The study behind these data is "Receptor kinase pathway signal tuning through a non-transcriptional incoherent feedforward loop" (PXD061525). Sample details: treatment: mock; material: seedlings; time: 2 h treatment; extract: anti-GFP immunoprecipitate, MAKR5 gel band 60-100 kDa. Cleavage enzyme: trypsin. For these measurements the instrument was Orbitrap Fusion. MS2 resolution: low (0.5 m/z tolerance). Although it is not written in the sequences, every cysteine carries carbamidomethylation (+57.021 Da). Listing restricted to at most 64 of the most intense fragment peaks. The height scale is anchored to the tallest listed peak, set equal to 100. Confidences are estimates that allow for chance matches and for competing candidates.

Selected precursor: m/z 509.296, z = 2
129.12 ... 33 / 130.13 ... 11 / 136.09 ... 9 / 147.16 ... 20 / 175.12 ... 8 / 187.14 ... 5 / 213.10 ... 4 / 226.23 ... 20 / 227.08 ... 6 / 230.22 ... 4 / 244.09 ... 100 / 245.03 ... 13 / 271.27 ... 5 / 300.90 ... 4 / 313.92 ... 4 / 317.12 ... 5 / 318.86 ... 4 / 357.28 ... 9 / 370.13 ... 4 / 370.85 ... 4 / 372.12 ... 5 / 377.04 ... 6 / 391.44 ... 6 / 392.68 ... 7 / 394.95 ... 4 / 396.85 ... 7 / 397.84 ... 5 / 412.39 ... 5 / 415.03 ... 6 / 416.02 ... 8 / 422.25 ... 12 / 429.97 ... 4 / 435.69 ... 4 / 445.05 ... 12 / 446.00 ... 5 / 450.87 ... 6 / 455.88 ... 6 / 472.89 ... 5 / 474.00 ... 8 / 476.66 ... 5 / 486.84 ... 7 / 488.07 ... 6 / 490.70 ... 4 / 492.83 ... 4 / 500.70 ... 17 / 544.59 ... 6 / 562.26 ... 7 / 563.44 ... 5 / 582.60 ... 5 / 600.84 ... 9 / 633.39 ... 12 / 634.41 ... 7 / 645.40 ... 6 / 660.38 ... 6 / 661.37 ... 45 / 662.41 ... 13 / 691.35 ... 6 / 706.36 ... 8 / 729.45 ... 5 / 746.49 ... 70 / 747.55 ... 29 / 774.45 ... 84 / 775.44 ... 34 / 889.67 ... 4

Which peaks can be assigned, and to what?
y1	147.16
y2	244.09
y3	357.28
b2	271.27
b5	562.26
b6	661.37
b7	774.45
y1-18	129.12
y2-18	226.23
y7-18	729.45
a6	633.39
a7	746.49
b6 iso1	662.41
b7 iso1	775.44

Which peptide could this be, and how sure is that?
NRFSGVIPK (very high, 99%)

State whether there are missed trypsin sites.
The peptide has 1, after R2.